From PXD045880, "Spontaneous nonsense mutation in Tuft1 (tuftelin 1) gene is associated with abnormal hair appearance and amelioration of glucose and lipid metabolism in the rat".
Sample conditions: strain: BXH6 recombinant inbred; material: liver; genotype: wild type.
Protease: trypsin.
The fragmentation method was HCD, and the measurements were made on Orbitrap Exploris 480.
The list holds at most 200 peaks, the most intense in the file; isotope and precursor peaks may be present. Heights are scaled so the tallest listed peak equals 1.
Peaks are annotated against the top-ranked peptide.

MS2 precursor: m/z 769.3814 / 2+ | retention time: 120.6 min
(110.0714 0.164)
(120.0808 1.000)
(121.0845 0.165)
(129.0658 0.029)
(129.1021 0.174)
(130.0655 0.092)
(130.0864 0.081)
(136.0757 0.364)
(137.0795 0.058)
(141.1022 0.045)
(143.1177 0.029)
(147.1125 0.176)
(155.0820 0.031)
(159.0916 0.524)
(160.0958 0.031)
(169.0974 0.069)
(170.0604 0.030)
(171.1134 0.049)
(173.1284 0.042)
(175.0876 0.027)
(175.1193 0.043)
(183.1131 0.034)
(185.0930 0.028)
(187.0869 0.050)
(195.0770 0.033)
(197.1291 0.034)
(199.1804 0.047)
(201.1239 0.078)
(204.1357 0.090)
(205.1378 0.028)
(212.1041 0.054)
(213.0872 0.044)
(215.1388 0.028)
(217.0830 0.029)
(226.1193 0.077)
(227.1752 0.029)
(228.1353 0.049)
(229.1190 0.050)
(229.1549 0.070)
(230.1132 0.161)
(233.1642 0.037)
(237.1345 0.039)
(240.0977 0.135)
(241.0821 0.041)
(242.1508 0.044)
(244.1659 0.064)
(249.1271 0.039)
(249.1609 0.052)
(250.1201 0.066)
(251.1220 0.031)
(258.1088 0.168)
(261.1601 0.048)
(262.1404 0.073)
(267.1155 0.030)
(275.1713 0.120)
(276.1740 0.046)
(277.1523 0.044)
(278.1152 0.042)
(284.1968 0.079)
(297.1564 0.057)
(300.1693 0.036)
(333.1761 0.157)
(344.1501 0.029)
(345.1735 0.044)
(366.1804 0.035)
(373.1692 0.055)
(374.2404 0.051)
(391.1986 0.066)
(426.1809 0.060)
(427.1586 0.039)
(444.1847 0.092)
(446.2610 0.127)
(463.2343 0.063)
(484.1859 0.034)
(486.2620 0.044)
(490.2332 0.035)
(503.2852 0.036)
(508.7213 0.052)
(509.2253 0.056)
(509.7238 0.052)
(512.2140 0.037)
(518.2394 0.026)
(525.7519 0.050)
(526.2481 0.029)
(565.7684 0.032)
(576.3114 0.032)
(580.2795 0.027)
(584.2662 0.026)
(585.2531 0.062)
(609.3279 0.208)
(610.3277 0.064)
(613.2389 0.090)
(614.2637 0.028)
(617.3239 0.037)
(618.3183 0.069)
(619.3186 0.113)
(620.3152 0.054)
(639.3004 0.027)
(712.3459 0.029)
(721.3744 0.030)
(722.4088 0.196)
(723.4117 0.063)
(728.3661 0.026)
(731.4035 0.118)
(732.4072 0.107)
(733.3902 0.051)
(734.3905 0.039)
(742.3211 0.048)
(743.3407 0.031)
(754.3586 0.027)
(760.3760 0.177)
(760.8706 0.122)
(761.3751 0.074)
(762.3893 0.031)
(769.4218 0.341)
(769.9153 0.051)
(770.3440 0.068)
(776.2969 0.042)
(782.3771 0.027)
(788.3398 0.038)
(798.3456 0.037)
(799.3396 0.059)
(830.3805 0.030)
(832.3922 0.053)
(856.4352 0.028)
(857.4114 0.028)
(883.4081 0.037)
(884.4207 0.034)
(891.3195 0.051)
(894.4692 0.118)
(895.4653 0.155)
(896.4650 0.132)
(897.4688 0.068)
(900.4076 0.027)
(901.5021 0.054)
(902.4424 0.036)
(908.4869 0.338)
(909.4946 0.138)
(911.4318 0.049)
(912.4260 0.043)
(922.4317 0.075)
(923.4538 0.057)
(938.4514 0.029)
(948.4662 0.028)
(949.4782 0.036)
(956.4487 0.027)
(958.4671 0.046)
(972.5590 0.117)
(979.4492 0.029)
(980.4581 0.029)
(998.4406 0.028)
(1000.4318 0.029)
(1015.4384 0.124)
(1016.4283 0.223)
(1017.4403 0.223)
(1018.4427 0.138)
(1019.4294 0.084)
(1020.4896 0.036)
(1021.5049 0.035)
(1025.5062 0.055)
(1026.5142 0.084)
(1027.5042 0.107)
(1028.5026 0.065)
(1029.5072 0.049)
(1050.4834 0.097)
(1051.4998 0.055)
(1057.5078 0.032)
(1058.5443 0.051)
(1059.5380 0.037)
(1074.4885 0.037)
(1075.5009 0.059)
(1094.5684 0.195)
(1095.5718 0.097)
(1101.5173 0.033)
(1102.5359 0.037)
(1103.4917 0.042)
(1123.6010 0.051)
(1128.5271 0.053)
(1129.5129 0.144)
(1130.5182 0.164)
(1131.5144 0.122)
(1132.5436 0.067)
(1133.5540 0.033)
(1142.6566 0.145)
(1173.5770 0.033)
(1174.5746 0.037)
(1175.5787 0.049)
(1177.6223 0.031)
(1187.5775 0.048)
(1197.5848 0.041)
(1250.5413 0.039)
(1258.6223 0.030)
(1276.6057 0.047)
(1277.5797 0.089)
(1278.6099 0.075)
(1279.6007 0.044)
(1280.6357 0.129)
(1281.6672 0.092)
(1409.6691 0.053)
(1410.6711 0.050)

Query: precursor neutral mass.
Using (m/z − 1.00728) × 2, the mass is 1536.748 Da.

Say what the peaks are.
159.0916 Imm-W, 136.0757 Imm-Y, 908.4869 y7, 609.3279 y5, 722.4088 y6, 1094.5684 y8, 760.3760 precursor-H2O^2, 147.1125 y1, 129.1021 y1-H2O, 258.1088 b2, 230.1132 a2, 333.1761 y3, 909.4946 y7 iso1, 240.0977 b2-H2O, 1280.6357 y9, 446.2610 y4, 760.8706 precursor-H2O^2 iso1, 1095.5718 y8 iso1, 444.1847 b3, 613.2389 b4-NH3, 130.0864 y1-NH3, 761.3751 precursor-H2O^2 iso2, 262.1404 y2, 610.3277 y5 iso1, 463.2343 internal-WLY, 723.4117 y6 iso1, 426.1809 b3-H2O, 137.0795 Imm-Y iso1, 1409.6691 y10, 1410.6711 y10 iso1, 911.4318 b6-H2O, 1187.5775 b8-H2O, 1276.6057 b9, 241.0821 b2-NH3, 427.1586 b3-NH3, 1074.4885 b7-H2O, 798.3456 b5-H2O, 160.0958 Imm-W iso1

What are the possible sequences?
QEWWWLYIADK
P(correct): 0.99

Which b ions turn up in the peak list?
b2, b3 and b9.